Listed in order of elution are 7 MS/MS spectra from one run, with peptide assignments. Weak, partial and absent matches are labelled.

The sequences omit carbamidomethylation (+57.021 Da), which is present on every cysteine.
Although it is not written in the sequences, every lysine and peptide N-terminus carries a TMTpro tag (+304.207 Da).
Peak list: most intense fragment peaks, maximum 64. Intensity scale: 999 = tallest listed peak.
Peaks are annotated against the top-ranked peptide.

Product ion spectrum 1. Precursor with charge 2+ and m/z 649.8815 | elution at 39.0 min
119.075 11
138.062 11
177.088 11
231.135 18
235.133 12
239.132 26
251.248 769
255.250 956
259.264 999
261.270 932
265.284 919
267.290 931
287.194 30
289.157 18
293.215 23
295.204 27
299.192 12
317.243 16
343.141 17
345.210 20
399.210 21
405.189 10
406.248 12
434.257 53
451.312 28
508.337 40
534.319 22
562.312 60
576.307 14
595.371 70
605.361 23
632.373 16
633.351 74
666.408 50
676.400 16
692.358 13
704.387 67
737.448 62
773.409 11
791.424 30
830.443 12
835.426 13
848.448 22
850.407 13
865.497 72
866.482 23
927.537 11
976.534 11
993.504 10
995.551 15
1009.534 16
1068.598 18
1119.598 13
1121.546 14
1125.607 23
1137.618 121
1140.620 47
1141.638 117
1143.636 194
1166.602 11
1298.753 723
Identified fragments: 434.257 = b1 | 451.312 = y1 | 508.337 = y2 | 534.319 = a2 | 562.312 = b2 | 595.371 = y3 | 605.361 = a3 | 633.351 = b3 | 666.408 = y4 | 704.387 = b4 | 737.448 = y5 | 773.409 = b5-18 | 791.424 = b5 | 830.443 = b6-18 | 848.448 = b6 | 865.497 = y6 | 1298.753 = precursor
Interpretation: EQAASGK, strong
Explained intensity: 18%; Cleavages seen: 6 of 6; Order not fixed by the main ion series: none

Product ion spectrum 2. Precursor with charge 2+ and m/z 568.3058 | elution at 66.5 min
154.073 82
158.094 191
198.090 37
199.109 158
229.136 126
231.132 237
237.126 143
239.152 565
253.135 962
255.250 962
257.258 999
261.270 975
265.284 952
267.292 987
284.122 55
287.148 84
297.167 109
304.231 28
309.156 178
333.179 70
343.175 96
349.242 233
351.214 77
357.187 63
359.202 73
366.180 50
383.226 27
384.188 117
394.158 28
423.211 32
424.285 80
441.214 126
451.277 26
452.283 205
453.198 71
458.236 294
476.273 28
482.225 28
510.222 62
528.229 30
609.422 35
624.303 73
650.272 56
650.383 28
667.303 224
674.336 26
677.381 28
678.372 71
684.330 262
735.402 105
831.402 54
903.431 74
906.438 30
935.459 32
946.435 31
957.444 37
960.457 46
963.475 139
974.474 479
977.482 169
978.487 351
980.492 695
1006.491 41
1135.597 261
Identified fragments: 158.094 = y1-17 | 384.188 = y3-17 | 424.285 = a1 | 441.214 = y4-17 | 452.283 = b1 | 458.236 = y4 | 650.383 = a3 | 667.303 = y6-17 | 678.372 = b3 | 684.330 = y6 | 735.402 = b4
Interpretation: FPEGPER, moderate

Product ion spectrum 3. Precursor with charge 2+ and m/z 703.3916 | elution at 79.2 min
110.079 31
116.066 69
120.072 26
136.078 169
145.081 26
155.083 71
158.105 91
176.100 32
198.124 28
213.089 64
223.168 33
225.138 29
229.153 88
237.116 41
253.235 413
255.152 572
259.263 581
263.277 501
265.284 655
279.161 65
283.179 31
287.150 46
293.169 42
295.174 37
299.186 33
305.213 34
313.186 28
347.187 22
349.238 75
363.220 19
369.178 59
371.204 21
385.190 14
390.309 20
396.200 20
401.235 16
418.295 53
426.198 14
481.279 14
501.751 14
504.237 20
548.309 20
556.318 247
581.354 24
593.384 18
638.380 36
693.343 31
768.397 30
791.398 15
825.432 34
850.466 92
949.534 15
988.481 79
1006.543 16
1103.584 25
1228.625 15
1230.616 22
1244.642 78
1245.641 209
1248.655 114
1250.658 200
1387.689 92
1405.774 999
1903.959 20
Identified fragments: 136.078 = immonium Y | 305.213 = cleaved tag | 390.309 = a1 | 418.295 = b1 | 556.318 = y5 | 581.354 = b2 | 638.380 = b3 | 768.397 = y7 | 825.432 = y8 | 850.466 = b5 | 949.534 = b6 | 988.481 = y9 | 1006.543 = b7 | 1405.774 = precursor
Interpretation: LYGPDVGQPR, strong
Explained intensity: 28%; Cleavages seen: 6 of 9; Order not fixed by the main ion series: P4-D5, Q8-R10

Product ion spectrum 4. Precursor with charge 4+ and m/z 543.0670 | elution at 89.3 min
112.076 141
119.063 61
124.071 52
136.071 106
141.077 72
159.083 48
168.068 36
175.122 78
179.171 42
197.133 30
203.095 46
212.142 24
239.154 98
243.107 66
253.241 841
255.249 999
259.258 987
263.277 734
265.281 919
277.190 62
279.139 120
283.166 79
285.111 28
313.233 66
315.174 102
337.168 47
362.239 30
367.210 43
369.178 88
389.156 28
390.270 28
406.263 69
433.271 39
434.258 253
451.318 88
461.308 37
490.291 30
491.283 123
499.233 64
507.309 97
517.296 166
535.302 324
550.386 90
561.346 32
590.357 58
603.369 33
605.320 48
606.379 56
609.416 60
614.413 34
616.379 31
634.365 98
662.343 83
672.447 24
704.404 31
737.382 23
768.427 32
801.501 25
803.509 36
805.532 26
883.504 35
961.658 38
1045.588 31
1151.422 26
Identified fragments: 175.122 = y1 | 406.263 = a1 | 434.258 = b1 | 507.309 = a2 | 517.296 = b2-18 | 535.302 = b2 | 603.369 = y7^2+ | 606.379 = a3 | 634.365 = b3 | 704.404 = y9^2+ | 768.427 = y10^2+ | 961.658 = y5
Interpretation: ETVQTTEDQILKR, very strong
Explained intensity: 15%; Cleavages seen: 7 of 12; Order not fixed by the main ion series: E7-D8, Q9-K12

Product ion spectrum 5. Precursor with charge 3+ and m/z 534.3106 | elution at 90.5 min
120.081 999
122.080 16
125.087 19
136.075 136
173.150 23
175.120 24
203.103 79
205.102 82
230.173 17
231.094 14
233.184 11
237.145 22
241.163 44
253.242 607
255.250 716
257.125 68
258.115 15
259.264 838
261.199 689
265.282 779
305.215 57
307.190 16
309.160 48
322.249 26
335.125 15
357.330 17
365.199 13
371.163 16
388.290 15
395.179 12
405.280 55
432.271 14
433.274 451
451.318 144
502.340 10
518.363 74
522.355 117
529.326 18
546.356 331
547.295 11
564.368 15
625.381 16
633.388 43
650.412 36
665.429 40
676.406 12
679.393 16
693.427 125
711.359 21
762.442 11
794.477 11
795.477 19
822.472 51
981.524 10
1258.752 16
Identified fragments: 120.081 = immonium F | 305.215 = cleaved tag | 405.280 = a1 | 433.274 = b1 | 451.318 = y1 | 518.363 = a2 | 522.355 = y2 | 529.326 = b2-17 | 546.356 = b2 | 633.388 = y3-17 | 650.412 = y3 | 665.429 = a3 | 676.406 = b3-17 | 693.427 = b3 | 762.442 = y4-17 | 794.477 = a4 | 822.472 = b4
Interpretation: QLFEEQAK, very strong
Explained intensity: 36%; Cleavages seen: 7 of 7; Order not fixed by the main ion series: none

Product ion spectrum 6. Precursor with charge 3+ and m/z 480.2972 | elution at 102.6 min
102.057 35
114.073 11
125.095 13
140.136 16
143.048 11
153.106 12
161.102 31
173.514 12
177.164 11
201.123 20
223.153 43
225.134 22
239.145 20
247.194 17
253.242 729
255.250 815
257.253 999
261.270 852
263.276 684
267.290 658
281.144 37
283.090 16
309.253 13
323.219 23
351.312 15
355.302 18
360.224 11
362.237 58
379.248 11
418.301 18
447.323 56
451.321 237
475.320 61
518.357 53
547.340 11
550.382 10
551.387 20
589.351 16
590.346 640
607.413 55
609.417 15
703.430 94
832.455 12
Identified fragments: 362.237 = b1 | 447.323 = a2 | 451.321 = y1 | 475.320 = b2 | 550.382 = y2 | 590.346 = b3 | 607.413 = y3 | 703.430 = b4
Interpretation: GLDIEGVK, very strong
Explained intensity: 19%; Cleavages seen: 7 of 7; Order not fixed by the main ion series: none

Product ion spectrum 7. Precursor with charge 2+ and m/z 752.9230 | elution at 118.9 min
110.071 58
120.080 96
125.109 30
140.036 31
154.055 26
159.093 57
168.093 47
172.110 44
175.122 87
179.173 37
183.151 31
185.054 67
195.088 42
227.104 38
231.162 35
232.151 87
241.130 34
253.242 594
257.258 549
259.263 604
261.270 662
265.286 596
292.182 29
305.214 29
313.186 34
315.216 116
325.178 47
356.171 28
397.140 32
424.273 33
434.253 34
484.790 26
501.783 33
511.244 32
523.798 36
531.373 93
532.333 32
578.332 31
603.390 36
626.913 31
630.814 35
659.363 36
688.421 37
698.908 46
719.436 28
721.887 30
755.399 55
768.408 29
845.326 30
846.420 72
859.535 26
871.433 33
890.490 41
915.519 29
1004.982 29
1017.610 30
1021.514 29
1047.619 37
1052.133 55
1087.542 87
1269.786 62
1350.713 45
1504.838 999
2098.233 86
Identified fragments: 159.093 = immonium W | 175.122 = y1 | 531.373 = b2 | 846.420 = y7 | 859.535 = b5 | 1087.542 = y9
Interpretation: ILQEAWVEGR, strong
Explained intensity: 6%; Cleavages seen: 5 of 9; Order not fixed by the main ion series: E4-A5, W6-G9

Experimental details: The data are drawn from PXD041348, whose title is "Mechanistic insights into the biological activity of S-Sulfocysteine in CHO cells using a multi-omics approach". This sample is of Cricetulus griseus origin. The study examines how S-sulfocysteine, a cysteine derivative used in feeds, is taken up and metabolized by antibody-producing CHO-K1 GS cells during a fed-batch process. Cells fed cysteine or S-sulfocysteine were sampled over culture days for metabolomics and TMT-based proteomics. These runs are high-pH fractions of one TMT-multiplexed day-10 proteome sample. Conditions of this sample: run type: fraction series; strain: CHO-K1 GS; material: cells; extract: tryptic peptides, high pH reversed-phase fraction; fraction: fraction 2. The protein sample was treated with trypsin for digestion. MS instrument: timsTOF Pro.